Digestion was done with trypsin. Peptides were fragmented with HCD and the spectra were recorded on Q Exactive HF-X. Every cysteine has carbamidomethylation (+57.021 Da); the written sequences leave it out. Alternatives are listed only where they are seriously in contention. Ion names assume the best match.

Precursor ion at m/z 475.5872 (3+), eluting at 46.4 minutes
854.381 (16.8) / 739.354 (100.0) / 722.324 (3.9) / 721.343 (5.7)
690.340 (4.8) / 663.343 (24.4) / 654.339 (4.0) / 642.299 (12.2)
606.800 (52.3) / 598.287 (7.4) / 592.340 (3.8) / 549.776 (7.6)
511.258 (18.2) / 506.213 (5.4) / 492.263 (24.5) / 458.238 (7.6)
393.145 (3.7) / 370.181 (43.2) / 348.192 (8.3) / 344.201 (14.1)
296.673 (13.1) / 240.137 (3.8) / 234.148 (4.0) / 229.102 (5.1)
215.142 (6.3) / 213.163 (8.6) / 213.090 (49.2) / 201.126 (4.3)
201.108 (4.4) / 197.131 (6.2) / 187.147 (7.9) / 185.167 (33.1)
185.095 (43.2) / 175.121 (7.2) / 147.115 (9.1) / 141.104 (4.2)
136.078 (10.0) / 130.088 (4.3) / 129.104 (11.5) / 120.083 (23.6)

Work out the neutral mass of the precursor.
1423.740 Da, from (m/z − 1.00728) × 3.

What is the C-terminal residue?
Arginine, i.e. R.

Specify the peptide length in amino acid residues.
Residues: 11.

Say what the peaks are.
175.121 [y1 +R]; 592.340 [y4 +FNR]; 296.673 [y4 2+]; 492.263 [y7 2+ +YLD]; 549.776 [y8 2+ +D]; 606.800 [y9 2+ +N]; 663.343 [y10 2+ +L]; 213.163 [b2 +VL]; 690.340 [y5-NH3]; 598.287 [y9-NH3 2+]; 654.339 [y10-H2O 2+]; 185.167 [a2]; 393.145 [int. NDY]; 120.083 [imm. F]; 136.078 [imm. Y]

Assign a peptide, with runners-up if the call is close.
#1 VLNDYLDFNRR, firm